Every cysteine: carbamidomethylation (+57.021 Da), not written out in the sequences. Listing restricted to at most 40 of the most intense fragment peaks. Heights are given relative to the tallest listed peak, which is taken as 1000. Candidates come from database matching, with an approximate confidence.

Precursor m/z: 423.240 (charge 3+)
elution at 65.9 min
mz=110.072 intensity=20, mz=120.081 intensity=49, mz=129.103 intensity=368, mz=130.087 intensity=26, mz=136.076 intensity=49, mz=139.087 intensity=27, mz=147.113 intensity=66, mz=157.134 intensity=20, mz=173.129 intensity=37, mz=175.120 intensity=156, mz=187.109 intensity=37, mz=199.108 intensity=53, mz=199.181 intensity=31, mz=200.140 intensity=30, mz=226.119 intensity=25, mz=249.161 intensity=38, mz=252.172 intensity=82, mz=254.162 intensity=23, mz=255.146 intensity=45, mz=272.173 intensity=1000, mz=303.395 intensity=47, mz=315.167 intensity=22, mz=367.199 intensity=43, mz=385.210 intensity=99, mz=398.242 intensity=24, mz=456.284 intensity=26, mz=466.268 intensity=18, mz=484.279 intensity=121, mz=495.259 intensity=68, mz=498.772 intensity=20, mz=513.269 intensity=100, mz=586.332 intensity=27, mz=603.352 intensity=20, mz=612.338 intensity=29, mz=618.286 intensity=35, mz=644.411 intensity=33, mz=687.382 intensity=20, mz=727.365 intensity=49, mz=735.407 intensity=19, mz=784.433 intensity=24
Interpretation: [Formyl]-LKDVPTAKDPR, 90%
Mods: formylation on the N-terminus | Elemental formula: C55H94N16O18 | Matched intensity: 65% | Species: Drosophila melanogaster | Stretches of unproven order: L1-D3, A7-D9
Annotation:
mz=110.072 intensity=20 assignment=?, mz=120.081 intensity=49 assignment=?, mz=129.103 intensity=368 assignment=?, mz=130.087 intensity=26 assignment=?, mz=136.076 intensity=49 assignment=?, mz=139.087 intensity=27 assignment=?, mz=147.113 intensity=66 assignment=?, mz=157.134 intensity=20 assignment=?, mz=173.129 intensity=37 assignment=?, mz=175.120 intensity=156 assignment=y(1), mz=187.109 intensity=37 assignment=?, mz=199.108 intensity=53 assignment=int. PT, mz=199.181 intensity=31 assignment=?, mz=200.140 intensity=30 assignment=int. AK, mz=226.119 intensity=25 assignment=?, mz=249.161 intensity=38 assignment=?, mz=252.172 intensity=82 assignment=b(2)-H2O, mz=254.162 intensity=23 assignment=y(2)-H2O, mz=255.146 intensity=45 assignment=y(2)-NH3, mz=272.173 intensity=1000 assignment=y(2), mz=303.395 intensity=47 assignment=?, mz=315.167 intensity=22 assignment=int. AKD, mz=367.199 intensity=43 assignment=b(3)-H2O, mz=385.210 intensity=99 assignment=b(3), mz=398.242 intensity=24 assignment=int. PTAK, mz=456.284 intensity=26 assignment=a(4), mz=466.268 intensity=18 assignment=b(4)-H2O, mz=484.279 intensity=121 assignment=b(4), mz=495.259 intensity=68 assignment=?, mz=498.772 intensity=20 assignment=b(9)++, mz=513.269 intensity=100 assignment=int. PTAKD, mz=586.332 intensity=27 assignment=y(5), mz=603.352 intensity=20 assignment=?, mz=612.338 intensity=29 assignment=?, mz=618.286 intensity=35 assignment=?, mz=644.411 intensity=33 assignment=?, mz=687.382 intensity=20 assignment=y(6), mz=727.365 intensity=49 assignment=?, mz=735.407 intensity=19 assignment=b(7)-H2O, mz=784.433 intensity=24 assignment=y(7)

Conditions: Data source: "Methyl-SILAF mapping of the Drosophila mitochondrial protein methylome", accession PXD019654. Species: Drosophila melanogaster. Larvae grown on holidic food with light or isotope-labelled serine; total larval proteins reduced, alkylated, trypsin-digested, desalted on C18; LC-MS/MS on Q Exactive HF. Protein digestion was performed with trypsin. Fragmentation type: HCD.